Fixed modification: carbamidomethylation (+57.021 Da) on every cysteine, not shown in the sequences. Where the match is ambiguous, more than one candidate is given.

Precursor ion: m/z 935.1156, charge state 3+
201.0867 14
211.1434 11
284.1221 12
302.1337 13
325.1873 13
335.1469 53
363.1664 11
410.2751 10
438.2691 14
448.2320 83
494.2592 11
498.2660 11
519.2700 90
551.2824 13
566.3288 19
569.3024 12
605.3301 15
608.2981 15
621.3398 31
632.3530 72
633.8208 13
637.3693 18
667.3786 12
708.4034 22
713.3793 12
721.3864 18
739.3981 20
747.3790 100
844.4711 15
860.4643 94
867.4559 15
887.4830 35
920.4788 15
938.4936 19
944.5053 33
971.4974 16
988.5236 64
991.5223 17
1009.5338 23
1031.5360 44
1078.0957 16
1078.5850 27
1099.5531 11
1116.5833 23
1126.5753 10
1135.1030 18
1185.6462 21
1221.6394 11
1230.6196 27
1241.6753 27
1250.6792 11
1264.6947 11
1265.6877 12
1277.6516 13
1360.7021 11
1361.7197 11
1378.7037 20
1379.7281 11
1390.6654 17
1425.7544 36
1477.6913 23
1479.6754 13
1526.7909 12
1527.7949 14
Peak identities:
  335.1469 y2+
  448.2320 y3+
  519.2700 y4+
  632.3530 y5+
  747.3790 y6+
  860.4643 y7+
  988.5236 y8+
  1116.5833 y9+
  1230.6196 y10+
  1390.6654 y11+
  1477.6913 y12+
  201.0867 b2+
  302.1337 b3+
  739.3981 b8+
  867.4559 b9+
  938.4936 b10+
  1009.5338 b11+
  971.4974 y8-NH3+
  1099.5531 y9-NH3+
  284.1221 b3-H2O+
  494.2592 b5-H2O+
  551.2824 b6-H2O+
  608.2981 b7-H2O+
  721.3864 b8-H2O+
  920.4788 b10-H2O+
  991.5223 b11-H2O+
  211.1434 int(PL)
  325.1873 int(PLGG)
  438.2691 int(PLGGI)
  566.3288 int(PLGGIQ)
ID: EATPLGGIQAASTESCNQQLDLALCR
Est. probability: 0.99
Also possible: none
Modified residues: only the fixed ones | Molecular formula: C114H191N35O43S2 | Error: -1.0 ppm | Backbone bonds with an ion: 17 of 25 | Source protein: Lamina-associated polypeptide 2, isoform alpha (TMPO, P42166) | Order not fixed by the main ion series: E1-A2, P4-I8, S12-E14, C25-R26
Looks chimeric with: ASFGATGGPPAHLLTPSPLSGPGGSSLLEK/3 at m/z 935.16, with b4+ 363.1664, y9+ 887.4830, y10+ 944.5053, y11+ 1031.5360, y13+ 1241.6753, b15+ 1378.7037, y15+ 1425.7544

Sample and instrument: Material from Homo sapiens was analysed. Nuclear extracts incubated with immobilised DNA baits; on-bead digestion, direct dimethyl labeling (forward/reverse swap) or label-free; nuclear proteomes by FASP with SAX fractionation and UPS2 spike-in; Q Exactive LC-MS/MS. The sample: strain: K562; treatment: none (nuclear proteome); extract: nuclear extract, FASP digest; method: label-free, SAX fractionation; fraction: SAX pH 11. Peptide fragmentation: HCD.